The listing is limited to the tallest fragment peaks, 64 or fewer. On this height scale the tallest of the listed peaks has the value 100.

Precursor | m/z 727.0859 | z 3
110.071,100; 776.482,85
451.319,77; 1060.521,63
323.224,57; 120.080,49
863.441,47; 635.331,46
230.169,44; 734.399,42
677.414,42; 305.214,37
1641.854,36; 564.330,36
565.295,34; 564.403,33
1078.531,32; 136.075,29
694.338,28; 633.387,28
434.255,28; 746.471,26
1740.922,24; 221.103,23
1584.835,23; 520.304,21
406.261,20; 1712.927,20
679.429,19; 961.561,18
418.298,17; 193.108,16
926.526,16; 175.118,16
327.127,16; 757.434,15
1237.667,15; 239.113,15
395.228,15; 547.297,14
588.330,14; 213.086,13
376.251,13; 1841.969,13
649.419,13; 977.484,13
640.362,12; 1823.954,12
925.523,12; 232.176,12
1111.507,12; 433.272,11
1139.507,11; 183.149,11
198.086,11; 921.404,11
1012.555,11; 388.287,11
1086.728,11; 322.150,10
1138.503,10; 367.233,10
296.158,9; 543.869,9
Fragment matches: [(305.214, "tag ion"), (451.319, "y1"), (564.403, "y2"), (635.331, "b3"), (679.429, "y3"), (734.399, "b4"), (776.482, "y4"), (863.441, "b5"), (977.484, "b6"), (1060.521, "b7-18"), (1078.531, "b7")]
Likeliest peptide: [+304.2071]-SENVENTVIIPDIK[+304.2071] (firm, 99%)
Molecular formula: C84[13C]14H165N19[15N]4O31
Theoretical neutral mass: 2178.2393 Da
Mass error: -1.6 ppm
From protein: E3 ubiquitin-protein ligase MYCBP2 (Mycbp2, Q7TPH6)
Protein positions: 127-140
Organism: Mus musculus
Neutral mass: 2178.236 Da
Residues whose order the peaks leave open: S1-N3, V8-I10
Further peaks fit a co-eluting peptide: [+304.2071]-QSILPPPQSPAPIPFQR (3+, m/z 726.42): y1 175.118, b2 520.304, y4 547.297, b3 633.387, b4 746.471, y6 757.434, y8 925.523, y9 1012.555, y11 1237.667

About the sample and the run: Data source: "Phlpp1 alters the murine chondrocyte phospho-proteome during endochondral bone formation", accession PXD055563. Taxonomy: Mus musculus. The sample: material: chondrocytes; extract: total protein (unenriched); fraction: 11. Enzyme used for proteolysis: trypsin. MS/MS acquired on Orbitrap Fusion Lumos.